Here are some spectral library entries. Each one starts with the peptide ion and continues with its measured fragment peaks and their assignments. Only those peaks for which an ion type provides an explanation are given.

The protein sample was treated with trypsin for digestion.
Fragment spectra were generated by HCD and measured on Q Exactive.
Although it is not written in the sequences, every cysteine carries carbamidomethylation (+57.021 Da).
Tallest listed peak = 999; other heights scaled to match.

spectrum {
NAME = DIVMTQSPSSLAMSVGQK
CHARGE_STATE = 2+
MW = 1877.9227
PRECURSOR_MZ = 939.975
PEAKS
185.0923: 73 <internal SP>
187.1077: 82 <internal SV>
201.1233: 796 <a2>
216.0979: 71 <internal QS>
229.1182: 999 <b2>
230.1152: 134 <internal TQ>
233.0952: 109 <internal MT>
258.1438: 87 <y2-NH3>
315.1689: 72 <y3-NH3>
317.1462: 76 <internal TQS>
328.1869: 638 <b3>
332.1948: 249 <y3>
372.1909: 75 <internal SVGQ>
431.2641: 161 <y4>
456.2467: 129 <internal PSSLA>
459.2258: 78 <b4>
518.2943: 399 <y5>
560.2778: 66 <b5>
587.2950: 77 <y12-H2O^2>
649.3351: 288 <y6>
720.3731: 298 <y7>
833.4612: 89 <y8>
882.4642: 85 <y17^2>
920.4847: 130 <y9>
1007.5241: 113 <y10>
1104.5714: 591 <y11>
1191.6046: 439 <y12>
1302.6344: 155 <y13-NH3>
1319.6616: 69 <y13>
1420.7048: 131 <y14>
}
Confidence: firm, 99%

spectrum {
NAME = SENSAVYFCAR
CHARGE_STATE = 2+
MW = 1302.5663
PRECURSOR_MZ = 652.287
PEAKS
189.0871: 414 <a2>
199.0712: 91 <b2-H2O>
217.0810: 346 <b2>
240.1347: 105 <internal SAV-H2O>
255.1087: 111 <internal NSA-H2O>
258.1441: 96 <internal SAV>
273.1195: 158 <internal NSA>
314.0980: 93 <b3-NH3>
389.1612: 193 <y3-NH3>
406.1869: 99 <y3>
536.2324: 144 <y4-NH3>
553.2553: 344 <y4>
716.3177: 999 <y5>
815.3854: 715 <y6>
886.4230: 302 <y7>
973.4566: 416 <y8>
}
Confidence: good, 90%